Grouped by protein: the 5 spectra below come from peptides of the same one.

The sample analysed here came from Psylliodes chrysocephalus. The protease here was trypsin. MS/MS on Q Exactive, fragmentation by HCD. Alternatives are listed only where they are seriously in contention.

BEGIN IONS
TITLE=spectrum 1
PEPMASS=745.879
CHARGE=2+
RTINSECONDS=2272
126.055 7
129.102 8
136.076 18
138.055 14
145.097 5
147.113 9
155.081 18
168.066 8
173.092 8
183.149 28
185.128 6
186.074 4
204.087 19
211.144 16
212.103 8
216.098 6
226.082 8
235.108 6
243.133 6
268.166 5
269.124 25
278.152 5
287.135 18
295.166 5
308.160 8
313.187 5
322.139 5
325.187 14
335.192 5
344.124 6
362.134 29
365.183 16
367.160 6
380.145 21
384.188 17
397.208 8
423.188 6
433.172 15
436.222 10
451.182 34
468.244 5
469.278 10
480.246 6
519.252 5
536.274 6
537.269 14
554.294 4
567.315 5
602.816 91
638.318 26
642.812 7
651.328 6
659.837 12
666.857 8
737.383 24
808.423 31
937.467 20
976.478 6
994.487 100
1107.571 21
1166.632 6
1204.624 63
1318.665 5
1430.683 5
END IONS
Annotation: 147.113 y1; 278.152 y2; 365.183 y3; 436.222 y4; 537.269 y5; 638.318 y6; 737.383 y7; 808.423 y8; 937.467 y9; 994.487 y10; 1107.571 y11; 1204.624 y12; 602.816 y12 2+; 1318.665 y13; 659.837 y13 2+; 173.092 b2; 287.135 b3; 384.188 b4; 554.294 b6; 129.102 y1-H2O; 976.478 y10-H2O; 651.328 y13-NH3 2+; 155.081 b2-H2O; 269.124 b3-H2O; 367.160 b4-NH3; 480.246 b5-NH3; 145.097 a2; 183.149 PL-CO internal; 211.144 PL internal; 212.103 NP internal; 216.098 TN internal; 268.166 PLG internal; 325.187 NPL internal; 397.208 PLGE internal; 468.244 PLGEA internal; 567.315 PLGEAV internal
Suggested sequence: ATNPLGEAVTTASMK [0.99]

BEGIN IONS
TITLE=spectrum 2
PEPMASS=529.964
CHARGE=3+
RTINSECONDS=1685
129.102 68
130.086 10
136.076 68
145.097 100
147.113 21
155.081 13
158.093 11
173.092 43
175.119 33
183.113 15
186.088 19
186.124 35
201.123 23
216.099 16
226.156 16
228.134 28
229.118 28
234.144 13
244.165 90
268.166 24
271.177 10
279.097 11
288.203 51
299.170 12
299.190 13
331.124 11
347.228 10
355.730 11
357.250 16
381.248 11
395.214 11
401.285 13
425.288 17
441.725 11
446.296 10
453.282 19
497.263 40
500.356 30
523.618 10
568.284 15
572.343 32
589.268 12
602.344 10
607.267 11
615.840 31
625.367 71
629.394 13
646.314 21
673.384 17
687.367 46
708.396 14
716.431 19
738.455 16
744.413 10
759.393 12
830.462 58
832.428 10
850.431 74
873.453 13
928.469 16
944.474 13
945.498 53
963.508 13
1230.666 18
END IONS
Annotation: 147.113 y1; 244.165 y2; 357.250 y3; 572.343 y5; 687.367 y6; 850.431 y7; 963.508 y8; 1230.666 y11; 615.840 y11 2+; 708.396 y13 2+; 173.092 b2; 228.134 b5 2+; 625.367 b7; 738.455 b8; 129.102 y1-H2O; 130.086 y1-NH3; 226.156 y2-H2O; 945.498 y8-H2O; 155.081 b2-H2O; 145.097 a2; 186.124 GK internal; 216.099 SQ internal; 268.166 PGI internal; 279.097 YD internal; 331.124 DSQ internal; 381.248 PGII internal; 136.076 immonium Y
Suggested sequence: TAGKPGIIYDSQLPK [0.99]

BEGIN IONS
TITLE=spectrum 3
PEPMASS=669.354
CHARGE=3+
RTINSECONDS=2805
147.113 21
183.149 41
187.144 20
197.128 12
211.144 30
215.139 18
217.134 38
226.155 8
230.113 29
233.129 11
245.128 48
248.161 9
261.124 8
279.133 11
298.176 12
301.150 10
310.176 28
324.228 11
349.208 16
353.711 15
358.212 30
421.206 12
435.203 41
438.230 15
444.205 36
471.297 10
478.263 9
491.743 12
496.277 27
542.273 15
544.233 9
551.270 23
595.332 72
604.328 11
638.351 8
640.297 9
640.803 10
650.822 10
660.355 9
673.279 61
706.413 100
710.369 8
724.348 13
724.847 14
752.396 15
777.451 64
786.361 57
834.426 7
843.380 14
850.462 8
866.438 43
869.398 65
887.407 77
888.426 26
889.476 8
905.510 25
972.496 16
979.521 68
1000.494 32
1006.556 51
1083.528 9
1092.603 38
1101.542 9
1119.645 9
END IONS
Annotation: 147.113 y1; 248.161 y2; 349.208 y3; 496.277 y4; 706.413 y6; 353.711 y6 2+; 777.451 y7; 905.510 y8; 1006.556 y9; 1119.645 y10; 544.233 b4; 673.279 b5; 786.361 b6; 887.407 b7; 444.205 b7 2+; 1000.494 b8; 1101.542 b9; 551.270 b9 2+; 650.822 b11 2+; 478.263 y4-H2O; 869.398 b7-H2O; 435.203 b7-H2O 2+; 491.743 b8-H2O 2+; 1083.528 b9-H2O; 542.273 b9-H2O 2+; 972.496 a8; 183.149 PI-CO internal; 187.144 IT-CO internal; 197.128 IT-H2O internal; 211.144 PI internal; 215.139 IT internal; 230.113 TQ internal; 301.150 TQA internal; 358.212 PIF internal
Suggested sequence: REEEEITITQAPIFTTK [0.99]

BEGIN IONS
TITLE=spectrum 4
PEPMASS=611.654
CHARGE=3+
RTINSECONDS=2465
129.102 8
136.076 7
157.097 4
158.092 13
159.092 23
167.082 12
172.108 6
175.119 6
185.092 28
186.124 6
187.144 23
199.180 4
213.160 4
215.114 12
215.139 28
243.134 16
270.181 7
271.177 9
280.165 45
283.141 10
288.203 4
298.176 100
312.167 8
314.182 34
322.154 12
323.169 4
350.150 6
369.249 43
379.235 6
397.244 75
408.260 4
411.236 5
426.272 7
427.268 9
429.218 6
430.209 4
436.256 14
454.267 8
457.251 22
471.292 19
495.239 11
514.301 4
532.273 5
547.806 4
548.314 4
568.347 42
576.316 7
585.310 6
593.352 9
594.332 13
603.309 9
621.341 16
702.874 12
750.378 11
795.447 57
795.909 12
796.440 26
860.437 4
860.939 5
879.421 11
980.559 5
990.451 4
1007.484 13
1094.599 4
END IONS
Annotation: 175.119 y1; 457.251 y4; 585.310 y5; 795.447 y7; 980.559 y9; 1094.599 y10; 547.806 y10 2+; 621.341 y11 2+; 702.874 y12 2+; 795.909 y13 2+; 860.437 y14 2+; 243.134 b2; 429.218 b3; 158.092 y1-NH3; 215.139 a2; 283.141 PAN internal; 436.256 PIQP internal; 136.076 immonium Y; 159.092 immonium W; 860.939 y14 2+ isotope
Suggested sequence: IEWYFNGKPIQPANR [0.99]
Probably mixed in: TLQEFADEIR, 2+, precursor 611.31. Ions: 288.203 y2; 532.273 y4; 603.309 y5; 750.378 y6; 879.421 y7; 1007.484 y8

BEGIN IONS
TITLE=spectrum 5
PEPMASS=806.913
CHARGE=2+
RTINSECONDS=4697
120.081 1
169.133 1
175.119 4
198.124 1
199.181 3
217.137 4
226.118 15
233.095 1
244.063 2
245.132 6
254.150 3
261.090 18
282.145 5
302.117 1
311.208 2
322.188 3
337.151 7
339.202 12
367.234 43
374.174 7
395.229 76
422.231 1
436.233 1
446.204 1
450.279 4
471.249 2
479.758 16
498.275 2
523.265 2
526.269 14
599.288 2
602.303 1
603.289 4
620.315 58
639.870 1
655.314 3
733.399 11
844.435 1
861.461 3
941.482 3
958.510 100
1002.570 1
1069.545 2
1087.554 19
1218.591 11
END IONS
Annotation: 175.119 y1; 322.188 y2; 436.233 y3; 523.265 y4; 620.315 y5; 733.399 y6; 861.461 y7; 958.510 y8; 479.758 y8 2+; 1087.554 y9; 1218.591 y10; 282.145 b3; 395.229 b4; 526.269 b5; 655.314 b6; 602.303 y5-H2O; 603.289 y5-NH3; 844.435 y7-NH3; 422.231 y7-H2O 2+; 941.482 y8-NH3; 471.249 y8-NH3 2+; 1069.545 y9-H2O; 254.150 a3; 367.234 a4; 498.275 a5; 198.124 PQ-CO internal; 217.137 IM-CO internal; 226.118 PQ internal; 233.095 ME-CO internal; 245.132 IM internal; 261.090 ME internal; 339.202 PQL internal; 374.174 IME internal; 446.204 PSNF internal; 120.081 immonium F
Suggested sequence: (pyro)-QGIIMEPQLPSNFR [0.99]

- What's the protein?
  Titin (PSYICH_LOCUS13344, A0A9P0D1M7).